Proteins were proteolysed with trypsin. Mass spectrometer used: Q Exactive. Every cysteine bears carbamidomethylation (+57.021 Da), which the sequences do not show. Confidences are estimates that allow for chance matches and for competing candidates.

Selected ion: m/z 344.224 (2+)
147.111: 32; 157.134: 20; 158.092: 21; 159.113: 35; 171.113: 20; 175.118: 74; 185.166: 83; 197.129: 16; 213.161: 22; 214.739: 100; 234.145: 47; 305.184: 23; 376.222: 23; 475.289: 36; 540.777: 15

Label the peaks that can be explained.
{"y1+": 147.11, "int VA": 171.11, "a2+": 185.17, "b2+": 213.16, "y2+": 234.15, "y3+": 305.18, "y4+": 376.22, "y5+": 475.29}

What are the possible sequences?
VIVAASK
Conf.: 99%

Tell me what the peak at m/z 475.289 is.
The peak at m/z 475.289 is y5+: the last 5 residues (VAASK), charge 1+.

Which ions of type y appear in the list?
y1, y2, y3, y4 and y5.

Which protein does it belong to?
Deazaflavin-dependent nitroreductase (ddn, P9WP15), residues 73 to 79.

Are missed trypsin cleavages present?
None were missed.